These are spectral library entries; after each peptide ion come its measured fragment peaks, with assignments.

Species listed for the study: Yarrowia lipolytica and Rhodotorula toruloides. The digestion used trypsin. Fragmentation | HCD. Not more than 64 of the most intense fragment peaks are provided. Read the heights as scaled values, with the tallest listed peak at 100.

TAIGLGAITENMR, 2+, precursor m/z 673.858
110.0710; 4
120.0795; 5
145.0963; 11 "a2"
159.1303; 3
171.1490; 5
173.0911; 14 "b2"
175.1178; 5 "y1"
178.3155; 9
184.4380; 4
188.8729; 4
210.6869; 4
286.1744; 5 "b3"
299.1703; 7 "internal-GLGA"
317.5228; 5
325.1838; 5 "b4-H2O"
343.1975; 22 "b4"
384.2586; 6
420.2025; 5 "y3"
428.2866; 6 "a5"
456.2804; 7 "b5"
545.4026; 4
584.3417; 7 "b7"
587.8155; 11 "y11^2"
608.2708; 6
650.2918; 27 "y5"
664.8546; 11 "parent-H2O^2"
763.3775; 27 "y6"
834.4130; 14 "y7"
875.4196; 7
891.4352; 100 "y8"
949.3930; 6
1004.5175; 16 "y9"
1061.5408; 71 "y10"
1104.5775; 7
1148.5571; 8
1174.6025; 9
ID confidence: near certain